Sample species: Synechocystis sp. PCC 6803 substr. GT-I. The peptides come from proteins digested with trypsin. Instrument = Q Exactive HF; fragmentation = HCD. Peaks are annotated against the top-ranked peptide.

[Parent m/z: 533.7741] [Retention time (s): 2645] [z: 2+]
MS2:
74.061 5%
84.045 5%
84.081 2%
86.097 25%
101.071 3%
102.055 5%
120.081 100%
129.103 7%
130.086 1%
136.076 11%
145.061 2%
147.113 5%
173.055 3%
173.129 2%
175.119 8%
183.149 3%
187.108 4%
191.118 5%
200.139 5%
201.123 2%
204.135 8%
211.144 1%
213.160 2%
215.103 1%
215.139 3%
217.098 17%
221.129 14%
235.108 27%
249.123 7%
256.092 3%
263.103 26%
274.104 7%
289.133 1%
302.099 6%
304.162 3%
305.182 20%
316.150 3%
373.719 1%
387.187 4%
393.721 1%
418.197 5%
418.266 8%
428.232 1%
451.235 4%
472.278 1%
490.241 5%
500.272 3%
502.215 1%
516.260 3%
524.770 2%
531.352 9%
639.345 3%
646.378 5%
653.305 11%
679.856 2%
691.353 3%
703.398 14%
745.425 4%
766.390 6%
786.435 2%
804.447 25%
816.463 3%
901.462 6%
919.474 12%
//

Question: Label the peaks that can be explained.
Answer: 147.113 y1, 204.135 y2, 305.182 y3, 418.266 y4, 531.352 y5, 646.378 y6, 703.398 y7, 804.447 y8, 919.474 y9, 263.103 b2, 129.103 y1-H2O, 130.086 y1-NH3, 187.108 y2-NH3, 786.435 y8-H2O, 393.721 y8-H2O++, 901.462 y9-H2O, 451.235 y9-H2O++, 235.108 a2, 524.770 parent-H2O++, 145.061 int GD-CO, 173.055 int GD, 215.139 int LT, 256.092 int DTG-H2O, 274.104 int DTG, 387.187 int TGDL, 74.061 imm(T), 84.081 imm(K-NH3), 86.097 imm(L/I), 120.081 imm(F)

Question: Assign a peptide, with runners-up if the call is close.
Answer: FDTGDLLTGK
Conf.: almost certain, 99%